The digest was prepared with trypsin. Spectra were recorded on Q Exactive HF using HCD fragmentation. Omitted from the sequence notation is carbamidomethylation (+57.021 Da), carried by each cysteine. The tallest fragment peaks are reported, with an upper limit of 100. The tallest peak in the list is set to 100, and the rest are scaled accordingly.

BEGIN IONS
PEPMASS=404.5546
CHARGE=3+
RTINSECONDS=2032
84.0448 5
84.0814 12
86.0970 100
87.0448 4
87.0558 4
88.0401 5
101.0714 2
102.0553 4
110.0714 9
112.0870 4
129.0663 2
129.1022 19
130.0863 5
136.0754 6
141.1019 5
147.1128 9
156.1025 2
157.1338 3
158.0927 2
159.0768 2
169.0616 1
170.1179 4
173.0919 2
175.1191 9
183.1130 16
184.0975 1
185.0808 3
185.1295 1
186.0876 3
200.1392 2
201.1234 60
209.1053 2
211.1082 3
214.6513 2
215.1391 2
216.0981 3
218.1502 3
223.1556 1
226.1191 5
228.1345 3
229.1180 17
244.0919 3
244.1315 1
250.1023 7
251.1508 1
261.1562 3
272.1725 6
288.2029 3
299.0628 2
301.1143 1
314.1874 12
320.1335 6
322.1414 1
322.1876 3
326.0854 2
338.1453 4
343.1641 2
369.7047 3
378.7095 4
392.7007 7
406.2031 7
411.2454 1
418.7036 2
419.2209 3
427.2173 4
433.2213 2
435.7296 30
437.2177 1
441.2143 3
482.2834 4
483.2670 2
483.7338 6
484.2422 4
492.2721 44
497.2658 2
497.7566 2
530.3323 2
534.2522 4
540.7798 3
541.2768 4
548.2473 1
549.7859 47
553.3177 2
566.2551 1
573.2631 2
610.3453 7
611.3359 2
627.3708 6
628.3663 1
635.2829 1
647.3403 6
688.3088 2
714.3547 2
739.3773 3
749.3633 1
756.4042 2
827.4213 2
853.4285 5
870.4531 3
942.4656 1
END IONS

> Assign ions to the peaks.
175.12 y(1) +R, 272.17 y(2) +P, 627.37 y(6), 314.19 y(6) 2+, 756.40 y(7) +E, 378.71 y(7) 2+, 870.45 y(8) +N, 435.73 y(8) 2+, 492.27 y(9) 2+ +I, 549.79 y(10) 2+ +D, 229.12 b(2) +LD, 158.09 y(1)-NH3, 411.25 y(3)-NH3, 482.28 y(4)-NH3, 553.32 y(5)-NH3, 610.35 y(6)-NH3, 739.38 y(7)-NH3, 369.70 y(7)-H2O 2+, 853.43 y(8)-NH3, 427.22 y(8)-NH3 2+, 483.27 y(9)-H2O 2+, 540.78 y(10)-H2O 2+, 541.28 y(10)-NH3 2+, 211.11 b(2)-H2O, 201.12 a(2), 101.07 GA-CO internal, 129.07 GA internal, 200.14 IN-CO internal, 216.10 NE-CO internal, 228.13 IN internal, 244.09 NE internal, 301.11 NEG internal, 84.04 imm. E-H2O, 86.10 imm. L/I, 87.06 imm. N, 88.04 imm. D, 102.06 imm. E, 112.09 imm. R-NH3

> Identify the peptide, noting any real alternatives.
LDINEGAARPR 99%

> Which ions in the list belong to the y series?
y1, y2, y6, y7, y8, y9 and y10.

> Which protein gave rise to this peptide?
EF-hand domain-containing protein D1 (EFHD1, Q9BUP0), residues 63 to 73.

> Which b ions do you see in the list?
b2.

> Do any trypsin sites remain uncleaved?
No, none.